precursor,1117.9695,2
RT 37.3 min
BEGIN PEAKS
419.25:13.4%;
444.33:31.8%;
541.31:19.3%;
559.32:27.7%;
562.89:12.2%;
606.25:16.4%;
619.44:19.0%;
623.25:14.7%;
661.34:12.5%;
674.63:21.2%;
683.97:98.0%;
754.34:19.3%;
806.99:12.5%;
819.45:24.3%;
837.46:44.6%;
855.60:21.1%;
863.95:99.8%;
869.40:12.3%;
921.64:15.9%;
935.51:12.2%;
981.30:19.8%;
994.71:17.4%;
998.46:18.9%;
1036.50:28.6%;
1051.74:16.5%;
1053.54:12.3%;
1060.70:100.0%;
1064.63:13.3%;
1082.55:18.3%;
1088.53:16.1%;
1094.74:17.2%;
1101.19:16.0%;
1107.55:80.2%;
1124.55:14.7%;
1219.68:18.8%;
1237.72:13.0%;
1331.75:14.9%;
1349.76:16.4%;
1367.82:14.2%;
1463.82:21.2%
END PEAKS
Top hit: DMFDNMDEIATDYDDRIR [confident, 99%]
Modified residues: none; Theoretical neutral mass: 2233.9256 Da; Error: -0.5 ppm; Matched intensity: 80%; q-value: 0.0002; Measured neutral mass: 2233.924 Da; Residues whose order the peaks leave open: M2-F3, T11-D12, Y13-D14, R16-R18
Assignments:
y3 +RIR: 444.33
y4 +D: 559.32
y6 +YD: 837.46
y8 +TD: 1053.54
y9 +A: 1124.55
y9^2: 562.89
y10 +I: 1237.72
y10^2: 619.44
y11^2 +E: 683.97
y13^2 +MD: 806.99
y14^2 +N: 863.95
y15^2 +D: 921.64
y17^2 +MF: 1060.70
b5: 623.25
b6 +M: 754.34
b7 +D: 869.40
b8 +E: 998.46
y4-H2O: 541.31
y6-H2O: 819.45
y7-NH3: 935.51
y8-NH3: 1036.50
y9-NH3: 1107.55
y10-H2O: 1219.68
y11-NH3: 1349.76
y12-H2O: 1463.82
b5-NH3: 606.25
b8-NH3: 981.30

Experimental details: Conditions of this sample: run type: fraction series; organism: Candidatus Nanohaloarchaeum antarcticus with Halorubrum lacusprofundi (enrichment co-culture); material: cells (whole cell protein extract); extract: SDS-PAGE gel slice, in-gel trypsin digest; fraction: gel slice below 52 kDa. Proteolysis: trypsin. MS instrument: Orbitrap Fusion Lumos. Expect fragment mass errors of up to 0.5 m/z.